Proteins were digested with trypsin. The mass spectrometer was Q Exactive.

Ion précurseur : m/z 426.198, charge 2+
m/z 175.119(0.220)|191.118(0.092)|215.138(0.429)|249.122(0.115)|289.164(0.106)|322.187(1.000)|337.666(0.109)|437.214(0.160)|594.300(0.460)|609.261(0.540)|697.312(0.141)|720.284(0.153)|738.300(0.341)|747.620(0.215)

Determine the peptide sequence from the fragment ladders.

Since the precursor at m/z 426.198 has charge 2+, its neutral mass is 850.381 Da.

y series, C-terminal end first, starting from the mass of water plus a proton (19.018):
y1 175.119: +156.101 = R
y2 322.187: +147.068 = F
y3 437.214: +115.027 = D
y5 609.261: +172.047 = a gap that may be D + G (this step gives no order)
y6 738.300: +129.039 = E
Step from the final y ion to the whole peptide (MH+): 113.09 = L/I

The steps fix LE{172.047}DFR, where a mass stands for residues that they leave open. L is written for L/I.

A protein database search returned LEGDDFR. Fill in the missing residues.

172.047 = GD (calculated 172.048)
Peptide mass: 850.382 Da (calculated).

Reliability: 99%
Fragment assignments:
ion	m/z
y1	175.12
a2	215.14
y2	322.19
y3	437.21
y5	609.26
y6	738.30